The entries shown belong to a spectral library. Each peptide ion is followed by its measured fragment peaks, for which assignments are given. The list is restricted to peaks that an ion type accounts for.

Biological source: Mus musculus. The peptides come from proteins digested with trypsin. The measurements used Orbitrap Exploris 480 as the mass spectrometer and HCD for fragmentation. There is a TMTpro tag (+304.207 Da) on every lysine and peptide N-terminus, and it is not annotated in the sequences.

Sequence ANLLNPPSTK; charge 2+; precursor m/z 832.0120
(212.104 3) <int. NP>
(228.136 5) <int. NL>
(305.216 21) <tag ion>
(348.258 11) <a(1)+>
(376.253 38) <b(1)+>
(383.196 5) <int. PPST>
(417.259 12) <y(5)++>
(451.323 35) <y(1)+>
(462.302 7) <a(2)+>
(490.297 84) <b(2)+>
(552.371 22) <y(2)+>
(575.387 48) <a(3)+>
(603.382 100) <b(3)+>
(639.404 24) <y(3)+>
(688.472 19) <a(4)+>
(716.467 80) <b(4)+>
(718.447 4) <y(4)-H2O+>
(736.457 68) <y(4)+>
(813.485 7) <b(5)-NH3+>
(815.500 17) <y(5)-H2O+>
(823.500 12) <prec-NH3++>
(927.565 8) <b(6)+>
(930.527 12) <y(6)-NH3+>
(947.555 37) <y(6)+>
(1060.640 10) <y(7)+>
(1173.727 3) <y(8)+>
Probability correct: 0.99